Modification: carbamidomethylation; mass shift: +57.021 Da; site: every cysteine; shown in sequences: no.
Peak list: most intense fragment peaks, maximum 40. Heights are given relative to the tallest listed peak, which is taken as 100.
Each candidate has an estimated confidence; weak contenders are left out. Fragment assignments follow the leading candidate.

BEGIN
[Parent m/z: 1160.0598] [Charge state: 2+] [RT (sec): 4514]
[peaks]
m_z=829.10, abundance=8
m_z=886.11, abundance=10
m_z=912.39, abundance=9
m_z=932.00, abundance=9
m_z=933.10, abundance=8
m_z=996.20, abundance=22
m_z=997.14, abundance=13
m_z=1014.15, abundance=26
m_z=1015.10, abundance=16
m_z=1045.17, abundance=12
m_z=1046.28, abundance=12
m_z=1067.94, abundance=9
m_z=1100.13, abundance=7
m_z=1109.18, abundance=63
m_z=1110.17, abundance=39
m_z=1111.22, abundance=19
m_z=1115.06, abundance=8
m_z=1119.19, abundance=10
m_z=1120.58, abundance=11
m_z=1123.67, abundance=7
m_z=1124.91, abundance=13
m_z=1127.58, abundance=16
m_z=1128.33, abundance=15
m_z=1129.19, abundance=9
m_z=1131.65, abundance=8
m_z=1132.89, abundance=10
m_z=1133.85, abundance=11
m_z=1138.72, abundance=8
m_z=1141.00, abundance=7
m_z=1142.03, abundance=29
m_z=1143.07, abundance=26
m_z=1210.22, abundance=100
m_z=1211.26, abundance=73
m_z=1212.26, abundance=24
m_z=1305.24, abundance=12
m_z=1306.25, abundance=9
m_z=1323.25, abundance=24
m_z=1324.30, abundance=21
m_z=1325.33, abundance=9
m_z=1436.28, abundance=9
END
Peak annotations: 886.11 is y8 | 1014.15 is y10 | 1210.22 is y12 | 1323.25 is y13 | 1067.94 is y19^2+ | 996.20 is b8 | 1109.18 is b9 | 1015.10 is y10 13C | 1110.17 is b9 13C | 1211.26 is y12 13C | 1324.30 is y13 13C
Hits:
  LAM[Oxidation]QEFM[Oxidation]ILPVGASSFSEAMK, high, 90%
Formula: C102H163N23O32S3
Calculated monoisotopic mass: 2318.0997 Da
Matched intensity: 54%
Bonds covered: 5 of 20
Order not shown by the fragments: L1-A2, M3-I8, P10-V11, G12-A13, S14-K21

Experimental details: Proteins were subjected to digestion with trypsin. Precursor fragmentation: CID. Fragment tolerance: 0.5 m/z.